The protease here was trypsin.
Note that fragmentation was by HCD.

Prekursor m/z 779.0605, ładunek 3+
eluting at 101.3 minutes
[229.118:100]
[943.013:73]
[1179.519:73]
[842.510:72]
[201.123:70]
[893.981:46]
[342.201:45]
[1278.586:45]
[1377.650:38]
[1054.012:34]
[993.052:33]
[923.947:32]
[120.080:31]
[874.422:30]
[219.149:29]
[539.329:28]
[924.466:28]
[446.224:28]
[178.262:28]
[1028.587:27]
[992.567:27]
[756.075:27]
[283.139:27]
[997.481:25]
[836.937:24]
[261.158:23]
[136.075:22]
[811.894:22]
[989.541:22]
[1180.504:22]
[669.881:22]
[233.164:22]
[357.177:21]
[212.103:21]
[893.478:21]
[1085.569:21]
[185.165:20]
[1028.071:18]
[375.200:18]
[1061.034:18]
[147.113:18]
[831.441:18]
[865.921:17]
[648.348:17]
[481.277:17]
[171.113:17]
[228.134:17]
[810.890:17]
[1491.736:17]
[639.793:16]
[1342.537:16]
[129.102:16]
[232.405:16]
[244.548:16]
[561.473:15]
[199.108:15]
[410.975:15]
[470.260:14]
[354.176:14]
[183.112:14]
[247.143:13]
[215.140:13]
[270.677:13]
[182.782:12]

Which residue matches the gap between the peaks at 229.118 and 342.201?
Subtraction gives 113.083, which matches the residue mass of leucine or isoleucine (L/I) (113.084).

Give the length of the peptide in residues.
20 amino acid residues.

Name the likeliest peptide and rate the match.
{"VELFVQEIVVSEEDSEKNNK": "almost certain, 99%"}

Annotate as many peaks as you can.
120.08 [imm. F]; 129.10 [y1-H2O]; 147.11 [y1]; 201.12 [a2]; 229.12 [b2]; 261.16 [y2]; 342.20 [b3]; 357.18 [VQE internal]; 375.20 [y3]; 470.26 [VQEI internal]; 639.79 [y11++]; 865.92 [y15-NH3++]; 874.42 [y15++]; 923.95 [y16++]; 997.48 [y17++]; 1054.01 [y18++]; 1179.52 [y10]; 1278.59 [y11]; 1377.65 [y12]

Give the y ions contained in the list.
y1, y2, y3, y10, y11, y12, y15, y16, y17 and y18.